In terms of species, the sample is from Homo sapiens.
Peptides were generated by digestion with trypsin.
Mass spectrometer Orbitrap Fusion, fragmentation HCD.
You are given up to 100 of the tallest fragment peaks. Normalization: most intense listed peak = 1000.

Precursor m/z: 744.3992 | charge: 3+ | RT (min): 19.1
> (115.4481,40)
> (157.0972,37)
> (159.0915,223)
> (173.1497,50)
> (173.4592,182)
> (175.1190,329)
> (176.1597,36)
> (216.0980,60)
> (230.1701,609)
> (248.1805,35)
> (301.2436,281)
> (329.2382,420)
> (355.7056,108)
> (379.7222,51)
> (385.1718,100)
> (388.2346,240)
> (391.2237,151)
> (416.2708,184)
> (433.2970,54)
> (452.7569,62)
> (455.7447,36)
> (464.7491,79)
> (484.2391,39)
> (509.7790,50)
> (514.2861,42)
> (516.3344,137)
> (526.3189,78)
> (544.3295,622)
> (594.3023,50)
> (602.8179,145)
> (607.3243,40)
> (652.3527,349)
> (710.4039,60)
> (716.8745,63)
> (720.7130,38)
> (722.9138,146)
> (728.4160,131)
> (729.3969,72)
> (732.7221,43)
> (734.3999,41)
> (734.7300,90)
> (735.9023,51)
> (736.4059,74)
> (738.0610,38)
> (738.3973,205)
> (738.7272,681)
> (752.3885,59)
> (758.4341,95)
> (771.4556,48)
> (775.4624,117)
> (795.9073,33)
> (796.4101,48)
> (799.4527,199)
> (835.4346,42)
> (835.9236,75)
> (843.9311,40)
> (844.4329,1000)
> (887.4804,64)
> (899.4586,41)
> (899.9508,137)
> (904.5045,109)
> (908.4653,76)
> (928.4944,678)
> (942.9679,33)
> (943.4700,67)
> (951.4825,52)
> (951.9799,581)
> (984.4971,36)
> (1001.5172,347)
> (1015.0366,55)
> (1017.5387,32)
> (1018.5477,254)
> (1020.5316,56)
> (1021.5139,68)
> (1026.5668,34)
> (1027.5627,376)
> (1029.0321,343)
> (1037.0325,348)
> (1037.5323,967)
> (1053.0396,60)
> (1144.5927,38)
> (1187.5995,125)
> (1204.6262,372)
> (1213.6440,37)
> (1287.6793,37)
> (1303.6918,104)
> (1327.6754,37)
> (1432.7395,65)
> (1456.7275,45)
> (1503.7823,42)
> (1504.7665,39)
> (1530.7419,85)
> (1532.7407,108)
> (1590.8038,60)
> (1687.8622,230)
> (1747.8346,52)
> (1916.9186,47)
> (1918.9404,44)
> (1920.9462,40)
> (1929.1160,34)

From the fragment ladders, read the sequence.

The precursor appears at m/z 744.3992 with charge 3+; its neutral mass is 2230.176 Da.

y series from the C-terminal end, starting value H2O + H+ (19.018):
y1 175.1190: +156.1012 = R
y(n) 775.4624: +600.3434 = an unresolved gap
y(n) 904.5045: +129.0421 = E
y(n) 1018.5477: +114.0432 = N
y(n) 1204.6262: +186.0785 = W
y(n) 1303.6918: +99.0656 = V
y(n) 1432.7395: +129.0477 = E
y(n) 1503.7823: +71.0428 = A
y(n) 1590.8038: +87.0215 = S
y(n) 1687.8622: +97.0584 = P
Spacing between the final y ion and MH+: 543.32 = an unresolved gap

b ladder from the N-terminus, baseline proton = 1.007:
b1 329.2382: +328.2309 = V with the terminal +229.16
b2 416.2708: +87.0326 = S
b3 544.3295: +128.0587 = Q
b5 728.4160: +184.0865 = a gap (could be P + S, in either order)
b6 799.4527: +71.0367 = A
b7 928.4944: +129.0417 = E
b8 1027.5627: +99.0683 = V
b9 1213.6440: +186.0813 = W
b10 1327.6754: +114.0314 = N
b11 1456.7275: +129.0521 = E

These singly charged ions give only part of the sequence: [+229.1629]-VSQPSAEVWNE<600.3434>R.

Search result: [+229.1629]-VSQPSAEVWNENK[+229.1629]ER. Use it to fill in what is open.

NK[+229.1629]E accounts for the 600.3434 gap (calc. 600.343).
Total: 2230.175 Da calculated, 2230.176 Da from the precursor.

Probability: 0.99
Marked peaks: {"y1": 175.1190, "y4": 775.4624, "y4²⁺": 388.2346, "y5": 904.5045, "y5²⁺": 452.7569, "y6": 1018.5477, "y6²⁺": 509.7790, "y7": 1204.6262, "y7²⁺": 602.8179, "y8": 1303.6918, "y8²⁺": 652.3527, "y9": 1432.7395, "y9²⁺": 716.8745, "y10": 1503.7823, "y10²⁺": 752.3885, "y11": 1590.8038, "y11²⁺": 795.9073, "y12": 1687.8622, "y12²⁺": 844.4329, "y13²⁺": 908.4653, "y14²⁺": 951.9799, "b1": 329.2382, "b2": 416.2708, "b3": 544.3295, "b5": 728.4160, "b6": 799.4527, "b7": 928.4944, "b8": 1027.5627, "b9": 1213.6440, "b10": 1327.6754, "b11": 1456.7275, "b14²⁺": 1029.0321, "y4-NH3": 758.4341, "y4-NH3²⁺": 379.7222, "y5-NH3": 887.4804, "y6-NH3": 1001.5172, "y7-NH3": 1187.5995, "y7-NH3²⁺": 594.3023, "y12-H2O²⁺": 835.4346, "y12-NH3²⁺": 835.9236, "y13-H2O²⁺": 899.4586, "y13-NH3²⁺": 899.9508, "y14-H2O²⁺": 942.9679, "y14-NH3²⁺": 943.4700, "b3-H2O": 526.3189, "b5-H2O": 710.4039, "b14-NH3²⁺": 1020.5316, "a1": 301.2436, "a3": 516.3344, "a6": 771.4556, "parent-H2O³⁺": 738.3973, "parent-NH3³⁺": 738.7272, "internal SQ": 216.0980, "internal PSAE": 385.1718, "internal PSAEV": 484.2391, "imm. W": 159.0915, "whole tag": 230.1701, "y11²⁺+i": 796.4101}